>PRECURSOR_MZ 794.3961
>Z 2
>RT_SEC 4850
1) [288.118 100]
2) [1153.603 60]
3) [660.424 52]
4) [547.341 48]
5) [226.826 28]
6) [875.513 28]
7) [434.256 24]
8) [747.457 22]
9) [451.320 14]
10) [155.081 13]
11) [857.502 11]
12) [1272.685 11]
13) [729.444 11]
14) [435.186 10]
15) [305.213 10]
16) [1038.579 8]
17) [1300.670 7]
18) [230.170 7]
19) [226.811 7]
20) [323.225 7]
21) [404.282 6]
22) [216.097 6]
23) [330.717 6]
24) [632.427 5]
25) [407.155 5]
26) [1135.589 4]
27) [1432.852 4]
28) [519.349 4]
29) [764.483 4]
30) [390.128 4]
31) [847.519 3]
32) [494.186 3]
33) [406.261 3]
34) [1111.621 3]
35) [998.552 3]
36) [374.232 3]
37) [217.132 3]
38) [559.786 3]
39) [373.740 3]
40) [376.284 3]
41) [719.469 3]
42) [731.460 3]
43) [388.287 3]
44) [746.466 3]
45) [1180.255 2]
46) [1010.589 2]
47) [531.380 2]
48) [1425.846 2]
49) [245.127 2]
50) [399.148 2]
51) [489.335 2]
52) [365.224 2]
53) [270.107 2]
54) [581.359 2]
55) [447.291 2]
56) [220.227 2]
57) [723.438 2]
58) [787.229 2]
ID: [TMTpro]-ELLSQYDFPGD
Est. probability: 0.99
Modifications: a TMTpro tag on the N-terminus
Calculated mass: 1586.7789 Da
Error: -0.8 ppm
Backbone bonds with an ion: 8 of 10
Specificity: one end was not made by the enzyme
Order not fixed by the main ion series: P9-D11
Peak assignments: 288.118 y3 | 1153.603 b7 | 660.424 b3 | 547.341 b2 | 875.513 b5 | 434.256 b1 | 747.457 b4 | 155.081 internal PG | 857.502 b5-H2O | 729.444 b4-H2O | 435.186 y4 | 305.213 cleaved tag | 1038.579 b6 | 1300.670 b8 | 216.097 internal SQ | 632.427 a3 | 407.155 internal QYD | 1135.589 b7-H2O | 519.349 a2 | 847.519 a5 | 494.186 internal SQYD | 406.261 a1 | 217.132 internal FP-CO | 245.127 internal FP | 270.107 y3-H2O

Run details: Peptides were produced with trypsin as the protease. Note that the instrument was Orbitrap Fusion Lumos.